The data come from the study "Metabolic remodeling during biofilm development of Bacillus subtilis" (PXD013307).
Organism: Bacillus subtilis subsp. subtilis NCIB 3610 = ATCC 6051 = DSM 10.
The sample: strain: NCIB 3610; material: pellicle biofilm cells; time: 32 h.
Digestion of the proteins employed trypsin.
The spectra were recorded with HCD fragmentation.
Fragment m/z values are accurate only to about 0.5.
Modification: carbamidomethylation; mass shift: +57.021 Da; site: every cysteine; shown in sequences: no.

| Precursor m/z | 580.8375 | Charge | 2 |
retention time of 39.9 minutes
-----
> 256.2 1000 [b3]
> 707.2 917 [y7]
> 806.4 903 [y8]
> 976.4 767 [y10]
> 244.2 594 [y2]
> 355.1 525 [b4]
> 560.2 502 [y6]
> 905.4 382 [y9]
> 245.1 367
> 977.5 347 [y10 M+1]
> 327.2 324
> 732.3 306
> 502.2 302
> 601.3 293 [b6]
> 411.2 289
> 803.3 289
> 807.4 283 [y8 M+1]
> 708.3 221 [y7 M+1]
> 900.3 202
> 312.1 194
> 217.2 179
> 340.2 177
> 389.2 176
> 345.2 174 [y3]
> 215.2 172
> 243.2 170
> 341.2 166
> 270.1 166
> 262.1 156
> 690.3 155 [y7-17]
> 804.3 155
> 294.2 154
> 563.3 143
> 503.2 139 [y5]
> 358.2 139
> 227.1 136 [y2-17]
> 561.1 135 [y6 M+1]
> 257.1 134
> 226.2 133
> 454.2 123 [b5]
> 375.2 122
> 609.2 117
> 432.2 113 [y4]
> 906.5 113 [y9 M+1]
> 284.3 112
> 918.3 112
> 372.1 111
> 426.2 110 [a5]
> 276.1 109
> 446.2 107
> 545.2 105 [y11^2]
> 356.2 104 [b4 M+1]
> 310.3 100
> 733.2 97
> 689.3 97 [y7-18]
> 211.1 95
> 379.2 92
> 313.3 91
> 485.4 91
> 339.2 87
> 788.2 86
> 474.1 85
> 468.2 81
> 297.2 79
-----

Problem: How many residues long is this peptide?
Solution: It has 12 residues.

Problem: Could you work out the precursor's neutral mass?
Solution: Taking the proton mass 1.00728 off the m/z and then multiplying by 2 gives 1159.660 Da.

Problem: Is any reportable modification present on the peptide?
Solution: No, there is none to report.

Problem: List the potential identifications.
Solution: AIAVVFGASTPK
Reliability: 0.99

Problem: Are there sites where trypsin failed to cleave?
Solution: The peptide contains none.

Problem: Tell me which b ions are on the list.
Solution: b3, b4, b5 and b6.

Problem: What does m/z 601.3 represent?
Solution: Assignment for m/z 601.3: b6, i.e. the first 6 residues (AIAVVF), charge 1+.